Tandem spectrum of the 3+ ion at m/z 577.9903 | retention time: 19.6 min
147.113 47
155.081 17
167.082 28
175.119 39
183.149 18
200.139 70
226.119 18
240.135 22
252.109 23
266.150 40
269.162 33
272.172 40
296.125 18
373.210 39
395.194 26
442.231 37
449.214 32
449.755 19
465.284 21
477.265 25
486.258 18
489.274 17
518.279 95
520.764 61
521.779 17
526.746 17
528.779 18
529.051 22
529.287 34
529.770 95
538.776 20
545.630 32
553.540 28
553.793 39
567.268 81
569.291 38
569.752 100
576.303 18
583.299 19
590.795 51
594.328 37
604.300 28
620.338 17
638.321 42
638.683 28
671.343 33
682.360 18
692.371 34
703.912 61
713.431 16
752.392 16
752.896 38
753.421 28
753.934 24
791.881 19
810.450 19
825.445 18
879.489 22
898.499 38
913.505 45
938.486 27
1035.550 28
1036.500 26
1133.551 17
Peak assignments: 175.119 [y1] | 226.119 [b3] | 449.755 [y10++] | 692.371 [b9] | 713.431 [y7] | 753.421 [y8-NH3] | 753.934 [y18++] | 810.450 [y9-NH3] | 898.499 [y10]
Sequence: AGPGPAVAAAAAGGSLVPAAR
Confidence: fairly high, 90%
Modifications: none | Formula: C75H126N24O23 | Calculated mass: 1730.9428 Da | Backbone bonds with an ion: 5 of 20 | Measured neutral mass: 1730.949 Da | Residues the ladder does not order: A1-P3, G4-A9, A12-G14, S15-A20

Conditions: Organism: Mus musculus. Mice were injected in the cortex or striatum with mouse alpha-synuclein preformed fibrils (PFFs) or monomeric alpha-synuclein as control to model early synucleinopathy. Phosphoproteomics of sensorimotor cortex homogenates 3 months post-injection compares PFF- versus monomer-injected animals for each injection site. The digestion used trypsin. Fragmentation: HCD; instrument: Orbitrap Fusion Lumos.